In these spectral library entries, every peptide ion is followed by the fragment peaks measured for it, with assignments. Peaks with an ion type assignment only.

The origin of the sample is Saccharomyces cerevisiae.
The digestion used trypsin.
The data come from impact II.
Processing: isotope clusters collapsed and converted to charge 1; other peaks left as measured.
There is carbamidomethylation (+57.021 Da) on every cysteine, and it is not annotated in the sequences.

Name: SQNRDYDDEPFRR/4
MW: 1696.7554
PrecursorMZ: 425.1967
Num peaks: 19
314.194 11 y2-NH3
386.178 4 int NRD
461.263 21 y3-NH3
467.726 14 y7++
558.315 46 y4-NH3
575.344 87 y4
686.374 32 y5-H2O
687.353 3 y5-NH3
704.387 100 y5
802.395 6 y6-NH3
819.411 45 y6
1097.500 22 y8
1212.525 15 y9
1351.592 4 y10-NH3
1368.640 4 y10
1465.653 12 y11-NH3
1482.679 58 y11
1593.710 69 y12-NH3
1610.732 23 y12
Match probability: 0.99

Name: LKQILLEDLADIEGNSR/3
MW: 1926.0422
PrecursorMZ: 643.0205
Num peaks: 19
358.160 12 int LED
370.242 11 b3
376.193 6 y3
387.170 9 y7-NH3++
415.182 5 int DLAD
433.214 55 y4
471.244 4 int LLED
483.326 14 b4
562.255 100 y5
579.377 6 b5-NH3
596.411 13 b5
609.785 4 y11++
675.337 41 y6
709.496 11 b6
790.366 70 y7
838.541 4 b7
861.408 38 y8
953.562 61 b8
1252.709 29 b11
Match probability: 0.99

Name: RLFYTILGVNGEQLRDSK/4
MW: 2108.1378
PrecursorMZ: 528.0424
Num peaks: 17
234.147 19 y2
438.234 15 y7++
580.327 24 b4
653.376 20 a5
658.340 35 y12++
663.352 13 b5-H2O
681.369 67 b5
682.381 14 b12++
746.411 32 y6
794.453 60 b6
947.532 29 b8-NH3
1046.525 40 y9
1145.577 20 y10
1184.598 21 y11-H2O
1202.613 92 y11
1346.720 20 b12-NH3
1363.738 100 b12
Match probability: 0.99